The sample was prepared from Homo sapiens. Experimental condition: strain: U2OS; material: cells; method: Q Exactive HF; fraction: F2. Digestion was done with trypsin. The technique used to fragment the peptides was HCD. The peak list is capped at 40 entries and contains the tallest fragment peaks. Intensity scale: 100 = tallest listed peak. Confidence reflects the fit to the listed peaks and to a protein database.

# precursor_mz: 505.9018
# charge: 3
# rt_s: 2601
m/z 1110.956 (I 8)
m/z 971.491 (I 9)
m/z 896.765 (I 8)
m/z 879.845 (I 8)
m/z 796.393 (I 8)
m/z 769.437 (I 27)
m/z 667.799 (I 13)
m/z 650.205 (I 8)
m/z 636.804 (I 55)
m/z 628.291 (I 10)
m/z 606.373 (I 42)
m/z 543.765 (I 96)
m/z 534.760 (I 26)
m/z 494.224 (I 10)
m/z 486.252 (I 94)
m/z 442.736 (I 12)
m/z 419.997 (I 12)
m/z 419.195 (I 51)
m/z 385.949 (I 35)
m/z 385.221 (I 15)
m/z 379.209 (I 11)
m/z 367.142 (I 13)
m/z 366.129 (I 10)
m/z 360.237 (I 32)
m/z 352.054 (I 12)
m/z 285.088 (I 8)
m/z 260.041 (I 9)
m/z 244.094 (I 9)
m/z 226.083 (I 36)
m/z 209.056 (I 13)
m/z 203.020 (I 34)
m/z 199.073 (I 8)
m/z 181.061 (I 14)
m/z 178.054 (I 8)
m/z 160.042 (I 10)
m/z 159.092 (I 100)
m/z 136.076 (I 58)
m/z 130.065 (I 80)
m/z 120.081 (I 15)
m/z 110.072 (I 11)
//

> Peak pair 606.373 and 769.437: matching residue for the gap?
The interval measures 163.064 and matches tyrosine (Y), residue mass 163.063.

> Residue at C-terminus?
The residue is lysine (K).

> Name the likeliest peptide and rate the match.
ENWDSDYVFGRK
Confidence in the match: very high

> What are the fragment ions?
120.081 F immonium, 136.076 Y immonium, 159.092 W immonium, 226.083 b(2)-H2O, 244.094 b(2), 360.237 y(3), 366.129 internal SDY, 385.221 y(6)++, 442.736 y(7)++, 486.252 y(8)++, 534.760 y(9)-H2O++, 543.765 y(9)++, 606.373 y(5), 628.291 y(10)-NH3++, 636.804 y(10)++, 769.437 y(6), 971.491 y(8)

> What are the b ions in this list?
b2.

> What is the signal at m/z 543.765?
m/z: 543.765 | Ion: y(9)++ | Description: the last 9 residues (DSDYVFGRK), charge 2+

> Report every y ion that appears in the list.
y3, y5, y6, y7, y8, y9 and y10.